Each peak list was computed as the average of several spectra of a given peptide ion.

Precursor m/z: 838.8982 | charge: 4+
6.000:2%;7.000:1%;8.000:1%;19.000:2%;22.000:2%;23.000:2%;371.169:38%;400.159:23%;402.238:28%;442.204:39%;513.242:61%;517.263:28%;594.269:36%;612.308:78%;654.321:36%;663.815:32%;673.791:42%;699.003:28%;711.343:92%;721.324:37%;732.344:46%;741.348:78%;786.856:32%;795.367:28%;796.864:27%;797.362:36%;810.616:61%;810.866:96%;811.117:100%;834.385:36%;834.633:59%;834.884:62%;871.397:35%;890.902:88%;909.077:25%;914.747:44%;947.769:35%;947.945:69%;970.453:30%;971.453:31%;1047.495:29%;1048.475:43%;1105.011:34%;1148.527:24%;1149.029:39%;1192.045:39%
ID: LPC[+57.0215]AAVETQSSDSLLTSEHGDGATTLGHDAGVR, strong, 95%
Modifications: carbamidomethylation on C3 | Formula: C137H222N42O54S | Intensity explained: 79% | Cleavages seen: 18 of 32
Annotation: 402.238 y4 | 517.263 y5 | 654.321 y6 | 711.343 y7 | 663.815 y14++ | 732.344 y15++ | 796.864 y16++ | 890.902 y18++ | 594.269 y18+++ | 1047.495 y21++ | 1105.011 y22++ | 1148.527 y23++ | 1192.045 y24++ | 871.397 y26+++ | 810.616 y32++++ | 371.169 b3 | 442.204 b4 | 513.242 b5 | 612.308 b6 | 741.348 b7 | 970.453 b9 | 834.385 prec-H2O++++ | 834.633 prec-NH3++++ | 400.159 int(PC[+57.0215]AA) | 797.362 y16++ isotope | 810.866 y32++++ isotope | 811.117 y32++++ 2nd isotope | 834.884 prec-NH3++++ isotope | 971.453 b9 isotope | 1149.029 y23++ isotope

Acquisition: Species of origin: Zea mays. Tandem mass spectra were obtained by CID.